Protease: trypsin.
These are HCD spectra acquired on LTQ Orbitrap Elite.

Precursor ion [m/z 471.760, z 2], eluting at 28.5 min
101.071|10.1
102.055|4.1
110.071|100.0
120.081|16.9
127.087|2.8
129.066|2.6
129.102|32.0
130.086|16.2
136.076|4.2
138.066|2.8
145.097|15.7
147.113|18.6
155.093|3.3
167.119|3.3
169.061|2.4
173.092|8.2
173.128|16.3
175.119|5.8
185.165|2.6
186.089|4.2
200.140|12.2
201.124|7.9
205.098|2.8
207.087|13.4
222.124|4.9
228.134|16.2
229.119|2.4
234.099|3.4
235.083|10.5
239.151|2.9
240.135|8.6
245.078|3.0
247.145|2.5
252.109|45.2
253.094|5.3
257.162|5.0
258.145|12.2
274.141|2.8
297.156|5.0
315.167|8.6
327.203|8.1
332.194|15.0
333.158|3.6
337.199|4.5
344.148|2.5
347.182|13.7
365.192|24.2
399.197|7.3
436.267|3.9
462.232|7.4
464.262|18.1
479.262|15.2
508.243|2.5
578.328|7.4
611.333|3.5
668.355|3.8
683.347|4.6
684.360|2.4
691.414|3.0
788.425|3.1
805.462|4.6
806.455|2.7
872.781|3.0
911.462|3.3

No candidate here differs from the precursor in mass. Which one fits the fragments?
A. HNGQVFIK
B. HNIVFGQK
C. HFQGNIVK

HNIVFGQK, choice B. b and y ion matches: 4 for A, 12 for B and 2 for C.

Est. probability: 0.99
Peak labels:
| m/z | ion |
|---|---|
| 101.07 | imm(Q) |
| 110.07 | imm(H) |
| 120.08 | imm(F) |
| 129.10 | y1-H2O |
| 130.09 | y1-NH3 |
| 147.11 | y1 |
| 186.09 | int(GQ) |
| 200.14 | int(NI-CO) |
| 205.10 | int(FG) |
| 228.13 | int(NI) |
| 234.10 | b2-H2O |
| 235.08 | b2-NH3 |
| 240.14 | y4++ |
| 247.15 | int(VF) |
| 252.11 | b2 |
| 257.16 | y2-H2O |
| 258.15 | y2-NH3 |
| 315.17 | y3-NH3 |
| 327.20 | int(NIV) |
| 332.19 | y3 |
| 333.16 | int(FGQ) |
| 337.20 | a3 |
| 347.18 | b3-H2O |
| 365.19 | b3 |
| 436.27 | a4 |
| 462.23 | y4-NH3 |
| 464.26 | b4 |
| 479.26 | y4 |
| 578.33 | y5 |
| 611.33 | b5 |
| 668.36 | b6 |
| 691.41 | y6 |
| 788.43 | y7-NH3 |
| 805.46 | y7 |